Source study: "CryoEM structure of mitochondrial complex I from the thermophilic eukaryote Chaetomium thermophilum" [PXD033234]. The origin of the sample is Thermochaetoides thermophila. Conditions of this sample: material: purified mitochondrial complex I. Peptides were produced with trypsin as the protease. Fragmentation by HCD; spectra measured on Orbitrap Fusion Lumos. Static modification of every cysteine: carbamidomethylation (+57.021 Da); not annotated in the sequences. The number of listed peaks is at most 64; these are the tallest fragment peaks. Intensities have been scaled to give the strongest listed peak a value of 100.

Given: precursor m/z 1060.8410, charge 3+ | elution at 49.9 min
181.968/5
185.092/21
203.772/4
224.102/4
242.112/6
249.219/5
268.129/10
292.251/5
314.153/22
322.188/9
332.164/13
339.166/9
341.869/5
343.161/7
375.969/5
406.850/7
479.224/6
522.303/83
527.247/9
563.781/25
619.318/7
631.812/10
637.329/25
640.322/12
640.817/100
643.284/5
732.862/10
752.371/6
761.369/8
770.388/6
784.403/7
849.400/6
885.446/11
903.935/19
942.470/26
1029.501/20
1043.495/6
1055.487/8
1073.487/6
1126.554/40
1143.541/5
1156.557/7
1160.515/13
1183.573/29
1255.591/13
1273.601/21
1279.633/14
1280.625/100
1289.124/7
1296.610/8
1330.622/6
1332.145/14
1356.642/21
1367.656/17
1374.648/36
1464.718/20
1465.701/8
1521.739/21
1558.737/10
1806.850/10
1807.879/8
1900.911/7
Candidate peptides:
  MSLWSPFSHSITPSTGPSPGPSGTFN[Deamidated]SLFR (0.99)
PTMs: deamidation on N26
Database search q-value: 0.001
Organism: Chaetomium thermophilum
Order not shown by the fragments: M1-L3, S5-F7, S8-H9, P13-S14, S27-L28, F29-R30
Peak annotations: 185.092 is int(SP), 224.102 is int(GPS-H2O), 242.112 is int(GPS), 314.153 is b(3)-H2O, 322.188 is y(2), 332.164 is b(3), 339.166 is int(GPSP), 343.161 is int(PSTG), 522.303 is y(4), 527.247 is int(PSTGPS), 563.781 is y(10)++, 619.318 is y(5)-H2O, 631.812 is y(12)-H2O++, 637.329 is y(5), 640.817 is y(12)++, 732.862 is y(14)++, 752.371 is y(15)-H2O++, 761.369 is y(15)++, 784.403 is y(6), 849.400 is b(7), 885.446 is y(7), 903.935 is y(18)++, 942.470 is y(8), 1029.501 is y(9), 1055.487 is b(9)-H2O, 1073.487 is b(9), 1126.554 is y(10), 1160.515 is b(10), 1183.573 is y(11), 1255.591 is b(11)-H2O, 1273.601 is b(11), 1279.633 is y(25)-H2O++, 1280.625 is y(12), 1332.145 is y(26)++, 1356.642 is b(12)-H2O, 1367.656 is y(13), 1374.648 is b(12), 1464.718 is y(14), 1521.739 is y(15), 1558.737 is b(14), 1806.850 is y(18), 1900.911 is b(18)